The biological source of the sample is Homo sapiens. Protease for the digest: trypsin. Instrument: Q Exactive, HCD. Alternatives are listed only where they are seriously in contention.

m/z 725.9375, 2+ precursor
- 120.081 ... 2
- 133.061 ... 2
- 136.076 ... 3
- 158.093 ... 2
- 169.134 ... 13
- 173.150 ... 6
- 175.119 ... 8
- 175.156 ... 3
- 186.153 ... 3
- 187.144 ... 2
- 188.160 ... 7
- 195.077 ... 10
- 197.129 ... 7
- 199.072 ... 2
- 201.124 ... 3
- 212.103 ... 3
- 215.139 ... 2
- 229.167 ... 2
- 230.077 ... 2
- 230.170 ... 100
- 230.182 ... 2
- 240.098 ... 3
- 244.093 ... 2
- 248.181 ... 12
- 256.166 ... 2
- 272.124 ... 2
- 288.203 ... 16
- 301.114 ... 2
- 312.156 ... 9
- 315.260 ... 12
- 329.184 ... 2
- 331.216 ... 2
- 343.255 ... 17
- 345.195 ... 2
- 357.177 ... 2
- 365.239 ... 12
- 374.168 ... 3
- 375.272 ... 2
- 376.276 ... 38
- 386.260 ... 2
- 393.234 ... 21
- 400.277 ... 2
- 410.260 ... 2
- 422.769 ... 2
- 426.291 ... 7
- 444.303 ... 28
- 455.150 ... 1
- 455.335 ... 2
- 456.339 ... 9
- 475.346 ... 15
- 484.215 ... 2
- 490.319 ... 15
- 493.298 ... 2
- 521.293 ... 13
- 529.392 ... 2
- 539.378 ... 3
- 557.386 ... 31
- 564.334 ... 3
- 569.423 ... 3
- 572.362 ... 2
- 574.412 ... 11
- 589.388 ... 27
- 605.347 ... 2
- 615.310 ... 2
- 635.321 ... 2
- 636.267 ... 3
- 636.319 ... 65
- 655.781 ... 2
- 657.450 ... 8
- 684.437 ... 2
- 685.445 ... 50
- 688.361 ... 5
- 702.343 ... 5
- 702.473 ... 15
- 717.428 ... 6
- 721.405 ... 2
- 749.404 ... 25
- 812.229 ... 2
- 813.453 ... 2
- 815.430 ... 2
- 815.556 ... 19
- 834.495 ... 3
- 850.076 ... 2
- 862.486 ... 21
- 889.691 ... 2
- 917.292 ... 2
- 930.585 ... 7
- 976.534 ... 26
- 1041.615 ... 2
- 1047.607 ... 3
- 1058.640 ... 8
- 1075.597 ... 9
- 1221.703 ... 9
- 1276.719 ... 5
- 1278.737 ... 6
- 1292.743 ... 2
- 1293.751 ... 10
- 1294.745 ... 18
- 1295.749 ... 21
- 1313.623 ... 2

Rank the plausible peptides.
{"(tmt)-DLFGSLNVK(tmt)": "very likely"}

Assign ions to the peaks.
120.081 = imm. F, 230.170 = whole tag, 345.195 = b1+, 376.276 = y1+, 475.346 = y2+, 572.362 = y3-NH3+, 589.388 = y3+, 605.347 = b3+, 685.445 = y4-NH3+, 702.473 = y4+, 717.428 = prec-NH3++, 721.405 = a5+, 749.404 = b5+, 834.495 = a6+, 862.486 = b6+, 976.534 = b7+, 1047.607 = a8+, 1075.597 = b8+

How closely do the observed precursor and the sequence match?
Calculated m/z: 725.9371; error: +0.5 ppm.

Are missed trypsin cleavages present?
Missed cleavages: none.

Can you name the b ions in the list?
b1, b3, b5, b6, b7 and b8.